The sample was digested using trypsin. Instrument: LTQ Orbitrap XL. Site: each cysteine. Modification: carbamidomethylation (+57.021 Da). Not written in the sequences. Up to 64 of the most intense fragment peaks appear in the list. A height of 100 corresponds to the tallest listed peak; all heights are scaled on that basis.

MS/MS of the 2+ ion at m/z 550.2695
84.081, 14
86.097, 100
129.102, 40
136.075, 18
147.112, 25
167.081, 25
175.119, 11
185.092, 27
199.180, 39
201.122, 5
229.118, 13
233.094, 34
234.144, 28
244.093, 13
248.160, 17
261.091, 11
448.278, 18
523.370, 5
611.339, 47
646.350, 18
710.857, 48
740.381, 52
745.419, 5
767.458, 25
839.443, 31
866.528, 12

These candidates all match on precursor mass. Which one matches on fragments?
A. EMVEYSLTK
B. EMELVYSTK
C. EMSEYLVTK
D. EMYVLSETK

The answer is A, EMVEYSLTK.

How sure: 99%
Peak identities: 86.097 -> imm(L/I); 740.381 -> y6; 611.339 -> y5; 129.102 -> y1-H2O; 233.094 -> a2; 839.443 -> y7; 147.112 -> y1; 448.278 -> y4; 136.075 -> imm(Y); 248.160 -> y2; 84.081 -> imm(K-NH3); 229.118 -> VE internal; 261.091 -> b2; 201.122 -> SL internal